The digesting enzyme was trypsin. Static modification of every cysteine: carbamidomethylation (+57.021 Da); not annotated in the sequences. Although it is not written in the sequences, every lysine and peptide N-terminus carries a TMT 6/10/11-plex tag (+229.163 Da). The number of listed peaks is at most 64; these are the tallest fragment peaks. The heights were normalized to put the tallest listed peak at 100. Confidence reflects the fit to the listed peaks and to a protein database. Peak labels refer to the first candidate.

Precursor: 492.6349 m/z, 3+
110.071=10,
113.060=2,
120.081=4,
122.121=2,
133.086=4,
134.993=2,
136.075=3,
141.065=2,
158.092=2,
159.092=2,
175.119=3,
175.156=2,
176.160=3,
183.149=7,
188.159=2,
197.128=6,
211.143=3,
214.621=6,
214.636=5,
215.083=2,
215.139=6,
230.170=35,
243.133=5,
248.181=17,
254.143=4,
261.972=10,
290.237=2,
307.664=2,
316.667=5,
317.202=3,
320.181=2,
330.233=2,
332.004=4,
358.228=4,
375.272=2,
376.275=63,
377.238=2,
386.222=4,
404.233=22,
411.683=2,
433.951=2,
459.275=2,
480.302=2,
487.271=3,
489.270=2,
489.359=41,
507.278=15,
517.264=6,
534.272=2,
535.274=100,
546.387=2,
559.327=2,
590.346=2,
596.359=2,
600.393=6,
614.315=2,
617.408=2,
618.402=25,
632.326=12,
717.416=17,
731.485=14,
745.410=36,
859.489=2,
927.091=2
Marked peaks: [(376.28, "y1 +K"), (489.36, "y2 +L"), (618.40, "y3 +E"), (731.49, "y4 +I"), (358.23, "y7^3 +MPI"), (317.20, "b1 +S"), (404.23, "b2 +S"), (535.27, "b3 +M"), (632.33, "b4 +P"), (745.41, "b5 +I"), (600.39, "y3-18"), (386.22, "b2-18"), (517.26, "b3-18"), (614.32, "b4-18"), (507.28, "a3"), (717.42, "a5"), (183.15, "internal PI-28"), (211.14, "internal PI"), (215.14, "internal IE-28"), (243.13, "internal IE"), (230.17, "tag ion")]
Best match: SSMPIIELK
Confidence: 99%
Mods: only the fixed ones
Precursor mass error: -0.4 ppm
Bonds covered: 8 of 8
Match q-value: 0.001
Order taken from the database: none